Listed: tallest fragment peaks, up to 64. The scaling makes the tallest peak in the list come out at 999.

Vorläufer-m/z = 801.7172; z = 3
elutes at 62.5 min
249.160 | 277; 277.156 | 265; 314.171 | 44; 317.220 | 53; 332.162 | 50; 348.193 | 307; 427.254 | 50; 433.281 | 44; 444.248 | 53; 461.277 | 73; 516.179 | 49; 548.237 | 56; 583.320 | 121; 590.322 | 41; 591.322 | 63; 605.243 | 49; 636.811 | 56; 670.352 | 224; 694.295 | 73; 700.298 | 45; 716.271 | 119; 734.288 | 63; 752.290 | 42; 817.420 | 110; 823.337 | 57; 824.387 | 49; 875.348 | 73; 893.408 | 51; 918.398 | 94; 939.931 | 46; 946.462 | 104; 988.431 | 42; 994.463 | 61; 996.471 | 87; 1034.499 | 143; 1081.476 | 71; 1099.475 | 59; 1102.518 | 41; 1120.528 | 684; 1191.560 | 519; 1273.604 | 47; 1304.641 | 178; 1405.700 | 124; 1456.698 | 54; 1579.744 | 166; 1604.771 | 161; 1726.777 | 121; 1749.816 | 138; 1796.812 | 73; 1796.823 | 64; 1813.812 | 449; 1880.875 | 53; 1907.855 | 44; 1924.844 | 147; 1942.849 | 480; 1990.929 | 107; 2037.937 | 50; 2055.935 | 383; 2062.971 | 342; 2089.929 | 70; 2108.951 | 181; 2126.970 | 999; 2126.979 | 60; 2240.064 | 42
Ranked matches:
* YLALESM(ox)C(pam)TLASSEFSHEAVK (99%)
Modifications: oxidation on M7 and propionamide on C8
Monoisotopic mass: 2402.1134 Da
Explained intensity: 77%
Cleavages seen: 16 of 20
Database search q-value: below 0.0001
Stretches of unproven order: H17-E18, A19-K21
Annotation:
249.160 | 277 "a2"; 277.156 | 265 "b2"; 314.171 | 44 "int ALE"; 317.220 | 53 "y3"; 332.162 | 50 "unknown"; 348.193 | 307 "b3"; 427.254 | 50 "int LALE"; 433.281 | 44 "a4"; 444.248 | 53 "unknown"; 461.277 | 73 "b4"; 516.179 | 49 "unknown"; 548.237 | 56 "unknown"; 583.320 | 121 "y5"; 590.322 | 41 "b5"; 591.322 | 63 "unknown"; 605.243 | 49 "unknown"; 636.811 | 56 "unknown"; 670.352 | 224 "y6"; 694.295 | 73 "unknown"; 700.298 | 45 "unknown"; 716.271 | 119 "unknown"; 734.288 | 63 "unknown"; 752.290 | 42 "unknown"; 817.420 | 110 "y7"; 823.337 | 57 "unknown"; 824.387 | 49 "b7"; 875.348 | 73 "unknown"; 893.408 | 51 "unknown"; 918.398 | 94 "unknown"; 939.931 | 46 "unknown"; 946.462 | 104 "y8"; 988.431 | 42 "unknown"; 994.463 | 61 "unknown"; 996.471 | 87 "unknown"; 1034.499 | 143 "unknown"; 1081.476 | 71 "b9-H2O"; 1099.475 | 59 "b9"; 1102.518 | 41 "y10-H2O"; 1120.528 | 684 "y10"; 1191.560 | 519 "y11"; 1273.604 | 47 "unknown"; 1304.641 | 178 "y12"; 1405.700 | 124 "y13"; 1456.698 | 54 "unknown"; 1579.744 | 166 "y14"; 1604.771 | 161 "unknown"; 1726.777 | 121 "y15"; 1749.816 | 138 "y16-CH4SO"; 1796.812 | 73 "unknown"; 1796.823 | 64 "unknown"; 1813.812 | 449 "y16"; 1880.875 | 53 "unknown"; 1907.855 | 44 "unknown"; 1924.844 | 147 "y17-H2O"; 1942.849 | 480 "y17"; 1990.929 | 107 "unknown"; 2037.937 | 50 "y18-H2O"; 2055.935 | 383 "y18"; 2062.971 | 342 "y19-CH4SO"; 2089.929 | 70 "unknown"; 2108.951 | 181 "y19-H2O"; 2126.970 | 999 "y19"; 2126.979 | 60 "unknown"; 2240.064 | 42 "y20"

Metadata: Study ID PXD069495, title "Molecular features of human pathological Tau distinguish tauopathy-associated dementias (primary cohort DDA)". This sample is of Homo sapiens origin. Experimental condition: material: cerebral cortex; clinical group: chronic traumatic encephalopathy; extract: sarkosyl-insoluble fraction. Peptides were produced with trypsin as the protease. Tandem mass spectra were obtained on timsTOF Pro.